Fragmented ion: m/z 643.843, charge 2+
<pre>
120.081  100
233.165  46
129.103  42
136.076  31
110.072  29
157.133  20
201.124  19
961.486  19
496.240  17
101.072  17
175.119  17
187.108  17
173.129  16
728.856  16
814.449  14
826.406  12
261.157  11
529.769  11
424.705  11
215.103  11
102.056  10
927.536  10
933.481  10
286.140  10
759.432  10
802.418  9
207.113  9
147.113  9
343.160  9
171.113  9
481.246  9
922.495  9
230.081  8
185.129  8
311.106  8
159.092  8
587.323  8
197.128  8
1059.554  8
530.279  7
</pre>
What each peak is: 175.119 is y1 +R, 759.432 is y6, 922.495 is y7 +Y, 1059.554 is y8 +H, 530.279 is y8++, 101.072 is Q immonium, 102.056 is E immonium, 110.072 is H immonium, 136.076 is Y immonium
First choice: VQHYIETLQR, 0.70
Neutral mass: 1285.671 Da

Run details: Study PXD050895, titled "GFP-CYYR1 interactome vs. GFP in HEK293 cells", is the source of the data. The sample under study is from Homo sapiens. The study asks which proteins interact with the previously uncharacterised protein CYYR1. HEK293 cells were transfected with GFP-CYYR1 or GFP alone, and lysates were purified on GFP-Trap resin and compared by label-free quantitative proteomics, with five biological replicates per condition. Recorded for this sample: strain: HEK293; material: cell lysate; extract: GFP-Trap affinity pull-down. Digestion protease: trypsin. These are HCD spectra acquired on Q Exactive HF-X.